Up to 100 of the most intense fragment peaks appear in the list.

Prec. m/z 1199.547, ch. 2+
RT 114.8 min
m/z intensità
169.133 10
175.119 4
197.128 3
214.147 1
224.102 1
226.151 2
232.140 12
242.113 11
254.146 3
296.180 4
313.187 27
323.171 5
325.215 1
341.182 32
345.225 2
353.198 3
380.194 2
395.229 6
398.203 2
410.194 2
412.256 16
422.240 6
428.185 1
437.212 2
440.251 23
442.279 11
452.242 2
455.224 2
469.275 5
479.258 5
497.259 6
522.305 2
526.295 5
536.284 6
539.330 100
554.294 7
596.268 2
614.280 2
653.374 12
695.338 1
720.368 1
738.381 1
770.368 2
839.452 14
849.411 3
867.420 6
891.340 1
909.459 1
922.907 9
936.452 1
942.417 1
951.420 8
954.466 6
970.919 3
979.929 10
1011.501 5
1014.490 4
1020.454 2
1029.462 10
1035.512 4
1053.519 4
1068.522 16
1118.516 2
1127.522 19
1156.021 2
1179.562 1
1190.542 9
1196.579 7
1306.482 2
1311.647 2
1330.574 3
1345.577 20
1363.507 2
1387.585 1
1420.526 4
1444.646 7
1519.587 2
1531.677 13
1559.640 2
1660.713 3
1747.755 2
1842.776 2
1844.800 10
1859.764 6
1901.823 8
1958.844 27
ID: SGPVVGGPSESVC(+45.99)QGGDWNPPLGR, 99%
Mods: methylthio (MMTS) blocking on C13; Formula: C101H156N30O34S2; Theoretical neutral mass: 2397.0842 Da; Intensity explained: 86%; From protein: Sushi domain-containing protein (HPBE_LOCUS4422, A0A183FDR1); Location: 121-144; Measured neutral mass: 2397.079 Da; Residues the ladder does not order: S1-G2, S11-V12, G16-D17
Matched peaks: y5 at 539.330 | b4 at 341.182 | a4 at 313.187 | y19 at 1958.844 | b5 at 440.251 | y12 at 1345.577 | y22++ at 1127.522 | a5 at 412.256 | y10 at 1068.522 | y7 at 839.452 | y14 at 1531.677 | y6 at 653.374 | y2 at 232.140 | y4 at 442.279 | b3 at 242.113 | internal PV-CO at 169.133 | y19++ at 979.929 | y17 at 1844.800 | y20++ at 1029.462 | y17++ at 922.907 | precursor-H2O++ at 1190.542 | y18++ at 951.420 | y18 at 1901.823 | b7 at 554.294 | y11 at 1196.579 | b5-H2O at 422.240 | b10 at 867.420 | b19 at 1859.764 | b7-H2O at 536.284 | y9 at 1011.501 | b4-H2O at 323.171 | b6-H2O at 479.258 | a7 at 526.295 | b12 at 1053.519 | y1 at 175.119 | b12-H2O at 1035.512 | b10-H2O at 849.411 | b14 at 1330.574 | y15 at 1660.713 | internal PV at 197.128 | y19-H2O++ at 970.919 | y22-H2O++ at 1118.516 | y5-NH3 at 522.305 | y20-H2O++ at 1020.454 | y16 at 1747.755 | b17 at 1559.640 | y3 at 345.225 | y18-H2O++ at 942.417 | b9 at 738.381 | b3-H2O at 224.102 | b15 at 1387.585 | b9-H2O at 720.368 | y11-NH3 at 1179.562

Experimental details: Sample species: Heligmosomoides polygyrus bakeri. Sample details: material: excretory-secretory products; time: L4 stage (6 days post infection). For digestion, trypsin was used. Note that the instrument was LTQ Orbitrap Elite.